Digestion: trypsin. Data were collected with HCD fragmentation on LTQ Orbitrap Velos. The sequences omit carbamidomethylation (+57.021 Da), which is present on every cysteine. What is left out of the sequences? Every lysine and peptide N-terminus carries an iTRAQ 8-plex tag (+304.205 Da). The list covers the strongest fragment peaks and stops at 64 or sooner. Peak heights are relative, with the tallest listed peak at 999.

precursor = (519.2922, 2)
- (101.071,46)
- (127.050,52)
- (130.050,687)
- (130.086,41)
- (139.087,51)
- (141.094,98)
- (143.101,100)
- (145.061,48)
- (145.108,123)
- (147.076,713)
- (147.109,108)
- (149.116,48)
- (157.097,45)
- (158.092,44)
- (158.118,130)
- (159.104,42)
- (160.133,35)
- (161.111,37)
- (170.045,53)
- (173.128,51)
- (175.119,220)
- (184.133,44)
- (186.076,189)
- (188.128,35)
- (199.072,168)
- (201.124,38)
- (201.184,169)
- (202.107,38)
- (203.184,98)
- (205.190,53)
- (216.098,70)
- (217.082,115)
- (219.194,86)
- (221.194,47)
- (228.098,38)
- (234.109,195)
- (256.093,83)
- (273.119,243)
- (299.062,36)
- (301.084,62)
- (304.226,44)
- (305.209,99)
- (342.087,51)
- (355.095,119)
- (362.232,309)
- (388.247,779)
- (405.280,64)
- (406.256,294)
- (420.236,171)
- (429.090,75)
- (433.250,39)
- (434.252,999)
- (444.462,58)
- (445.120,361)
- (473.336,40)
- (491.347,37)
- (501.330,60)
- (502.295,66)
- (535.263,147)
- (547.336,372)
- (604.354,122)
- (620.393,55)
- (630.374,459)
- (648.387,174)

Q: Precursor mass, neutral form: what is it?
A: Neutral mass = 2 × (m/z − 1.00728) = 1036.570 Da.

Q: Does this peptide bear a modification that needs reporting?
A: The answer is no.

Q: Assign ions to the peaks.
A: [(147.08, "y(1) +Q"), (234.11, "y(2) +S"), (434.25, "b(1) +E"), (547.34, "b(2) +L"), (648.39, "b(3) +T"), (130.05, "y(1)-NH3"), (216.10, "y(2)-H2O"), (217.08, "y(2)-NH3"), (273.12, "y(3)-H2O"), (630.37, "b(3)-H2O"), (406.26, "a(1)"), (620.39, "a(3)"), (127.05, "int. GS-H2O"), (145.06, "int. GS"), (157.10, "int. VG"), (173.13, "int. TV-CO"), (201.12, "int. TV"), (101.07, "immonium Q"), (305.21, "cleaved tag")]

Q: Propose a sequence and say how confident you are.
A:
  ELTVGSQ (confidence 0.98)